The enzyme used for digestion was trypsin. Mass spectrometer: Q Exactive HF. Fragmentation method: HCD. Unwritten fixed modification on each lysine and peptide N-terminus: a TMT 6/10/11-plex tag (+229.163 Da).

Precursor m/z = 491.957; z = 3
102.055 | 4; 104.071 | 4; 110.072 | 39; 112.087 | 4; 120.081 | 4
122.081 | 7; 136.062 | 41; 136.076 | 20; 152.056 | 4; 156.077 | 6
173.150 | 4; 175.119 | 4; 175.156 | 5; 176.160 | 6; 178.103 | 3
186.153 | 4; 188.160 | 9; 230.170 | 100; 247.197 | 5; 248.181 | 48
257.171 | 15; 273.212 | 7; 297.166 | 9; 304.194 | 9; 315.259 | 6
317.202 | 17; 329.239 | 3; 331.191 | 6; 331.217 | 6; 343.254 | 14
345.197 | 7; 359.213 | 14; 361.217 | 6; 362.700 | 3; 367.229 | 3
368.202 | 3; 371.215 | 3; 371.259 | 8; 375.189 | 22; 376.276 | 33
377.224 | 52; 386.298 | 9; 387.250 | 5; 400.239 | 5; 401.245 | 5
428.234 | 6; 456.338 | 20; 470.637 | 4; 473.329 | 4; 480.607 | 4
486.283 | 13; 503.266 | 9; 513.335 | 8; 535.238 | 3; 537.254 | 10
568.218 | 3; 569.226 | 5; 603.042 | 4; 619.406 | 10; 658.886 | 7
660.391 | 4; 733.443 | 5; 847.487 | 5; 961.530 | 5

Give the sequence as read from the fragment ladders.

The uncharged mass of the precursor at m/z 491.957 (3+) is 1472.849 Da.

b series | from N-terminus | start H+ (1.007):
b1 343.254: +342.247 = L/I with the terminal +229.16
b2 456.338: +113.084 = L/I
b3 619.406: +163.068 = Y
b4 733.443: +114.037 = N
b ion 847.487: +114.044 = a mass that would fit N, or G + G
b ion 961.530: +114.043 = N
How far from the last b ion to MH+ minus water? 494.32 = a mass that would fit H + K(+229.16)

These singly charged ions give only part of the sequence: LLYN[114.044]N[494.32]. Any L could be I.

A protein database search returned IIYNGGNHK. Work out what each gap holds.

- GG: calculated 114.043, observed 114.044
- HK(tmt): calculated 494.317, observed 494.32
Its calculated mass is 1472.851 Da, and the precursor gives 1472.849.

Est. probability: 99%
Marked peaks: {"y1": 376.276, "y2": 513.335, "y2(2+)": 257.171, "y5(2+)": 371.215, "y6(2+)": 428.234, "b1": 343.254, "b2": 456.338, "b3": 619.406, "b4": 733.443, "b6": 847.487, "b7": 961.530, "y5-NH3(2+)": 362.700, "a1": 315.259, "precursor-NH3(3+)": 486.283, "imm. H": 110.072, "imm. Y": 136.076, "whole tag": 230.170}